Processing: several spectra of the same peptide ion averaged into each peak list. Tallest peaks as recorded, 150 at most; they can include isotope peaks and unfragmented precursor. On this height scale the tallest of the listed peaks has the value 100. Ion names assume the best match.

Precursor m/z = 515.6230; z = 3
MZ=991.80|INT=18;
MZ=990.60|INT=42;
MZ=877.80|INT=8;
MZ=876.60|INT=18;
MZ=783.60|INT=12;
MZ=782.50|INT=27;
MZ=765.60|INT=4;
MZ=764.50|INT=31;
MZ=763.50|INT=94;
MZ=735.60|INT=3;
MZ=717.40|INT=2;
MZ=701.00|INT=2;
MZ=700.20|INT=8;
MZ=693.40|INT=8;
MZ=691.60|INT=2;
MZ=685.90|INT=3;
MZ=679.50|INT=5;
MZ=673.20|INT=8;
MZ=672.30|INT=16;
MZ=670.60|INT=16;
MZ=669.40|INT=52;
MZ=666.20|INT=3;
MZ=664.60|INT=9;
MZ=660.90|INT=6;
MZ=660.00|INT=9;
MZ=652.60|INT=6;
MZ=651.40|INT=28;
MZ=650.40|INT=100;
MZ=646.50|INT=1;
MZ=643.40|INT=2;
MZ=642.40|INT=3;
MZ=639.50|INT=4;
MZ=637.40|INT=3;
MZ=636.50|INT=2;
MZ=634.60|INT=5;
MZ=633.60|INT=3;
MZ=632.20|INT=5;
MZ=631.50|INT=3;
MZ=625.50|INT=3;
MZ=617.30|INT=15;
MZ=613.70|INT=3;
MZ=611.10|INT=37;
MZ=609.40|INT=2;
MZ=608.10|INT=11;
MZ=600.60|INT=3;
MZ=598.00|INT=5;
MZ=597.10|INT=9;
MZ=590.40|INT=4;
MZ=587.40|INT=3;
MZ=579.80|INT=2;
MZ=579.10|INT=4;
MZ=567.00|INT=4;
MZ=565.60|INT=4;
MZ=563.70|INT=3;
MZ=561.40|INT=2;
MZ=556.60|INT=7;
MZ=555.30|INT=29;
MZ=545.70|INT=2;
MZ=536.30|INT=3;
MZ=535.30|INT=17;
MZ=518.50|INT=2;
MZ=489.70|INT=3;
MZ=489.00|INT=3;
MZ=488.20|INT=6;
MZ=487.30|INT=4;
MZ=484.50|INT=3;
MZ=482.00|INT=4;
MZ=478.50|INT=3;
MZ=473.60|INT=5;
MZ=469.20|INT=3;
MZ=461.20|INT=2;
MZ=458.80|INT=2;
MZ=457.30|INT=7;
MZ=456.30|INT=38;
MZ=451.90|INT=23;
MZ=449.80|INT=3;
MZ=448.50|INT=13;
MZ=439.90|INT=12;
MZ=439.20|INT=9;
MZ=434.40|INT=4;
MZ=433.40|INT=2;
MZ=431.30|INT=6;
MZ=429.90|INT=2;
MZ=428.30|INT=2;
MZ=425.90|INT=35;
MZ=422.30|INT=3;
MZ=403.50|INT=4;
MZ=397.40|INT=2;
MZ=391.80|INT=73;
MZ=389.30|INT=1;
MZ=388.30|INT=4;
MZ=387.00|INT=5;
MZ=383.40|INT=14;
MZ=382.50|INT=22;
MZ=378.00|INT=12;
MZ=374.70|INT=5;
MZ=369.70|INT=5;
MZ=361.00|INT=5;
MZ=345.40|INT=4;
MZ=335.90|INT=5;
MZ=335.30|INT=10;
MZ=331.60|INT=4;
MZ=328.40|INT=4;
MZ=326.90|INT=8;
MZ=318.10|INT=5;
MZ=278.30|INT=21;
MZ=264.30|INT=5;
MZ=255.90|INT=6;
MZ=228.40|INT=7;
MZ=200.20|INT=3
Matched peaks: 200.20 y2-18, 278.30 b5(2+), 335.30 b6(2+), 382.50 y7(2+), 388.30 y4, 389.30 y4 M+1, 391.80 b7(2+), 448.50 b8(2+), 456.30 b4, 457.30 b4 M+1, 535.30 y5, 536.30 y5 M+1, 555.30 b5, 608.10 b11(2+), 609.40 y11(2+), 650.40 y6, 664.60 b12(2+), 669.40 b6, 670.60 b6 M+1, 700.20 b13(2+), 763.50 y7, 764.50 y7 M+1, 782.50 b7, 783.60 b7 M+1, 876.60 y8, 990.60 y9
Candidates:
#1 RGNQVNIIDFGLAK	high, 99%
PTMs: none
Chemical formula: C68H113N21O20
Matched intensity: 56%
Source protein: Casein kinase I homolog hhp1 (hhp1, P40235)
Residues: 143-156
Protein's organism: Schizosaccharomyces pombe
Stretches of unproven order: R1-N3

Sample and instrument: Source organism: Schizosaccharomyces pombe. For these spectra the fragmentation method was CID. The fragment scans are low resolution (about ±0.5 m/z).